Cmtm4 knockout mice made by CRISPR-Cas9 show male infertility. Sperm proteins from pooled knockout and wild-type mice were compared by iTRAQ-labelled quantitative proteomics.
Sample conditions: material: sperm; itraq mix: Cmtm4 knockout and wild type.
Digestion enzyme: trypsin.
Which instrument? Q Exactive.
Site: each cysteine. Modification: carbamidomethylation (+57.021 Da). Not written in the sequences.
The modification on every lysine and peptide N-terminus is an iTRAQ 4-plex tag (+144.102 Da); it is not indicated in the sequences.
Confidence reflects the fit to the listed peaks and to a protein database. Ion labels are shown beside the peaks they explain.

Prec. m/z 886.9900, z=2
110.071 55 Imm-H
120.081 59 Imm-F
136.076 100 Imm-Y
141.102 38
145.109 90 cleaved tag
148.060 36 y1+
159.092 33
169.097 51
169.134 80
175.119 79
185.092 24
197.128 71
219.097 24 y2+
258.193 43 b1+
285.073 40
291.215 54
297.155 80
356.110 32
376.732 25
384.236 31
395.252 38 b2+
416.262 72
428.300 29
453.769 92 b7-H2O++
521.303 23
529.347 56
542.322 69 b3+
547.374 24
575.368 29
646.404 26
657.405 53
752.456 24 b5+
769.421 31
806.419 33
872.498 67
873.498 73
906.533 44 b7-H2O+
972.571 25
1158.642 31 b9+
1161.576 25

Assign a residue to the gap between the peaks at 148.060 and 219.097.
It works out to 71.037, which fits alanine (A) (residue mass 71.037).

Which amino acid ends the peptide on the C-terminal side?
E (glutamate).

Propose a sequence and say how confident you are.
IHFPLATYAPVISAE [99%]

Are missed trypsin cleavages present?
No, none.

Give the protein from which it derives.
Tubulin alpha-1A chain (Tuba1a, P68369), residues 265 to 279; it is shared, with other genes numbering 6.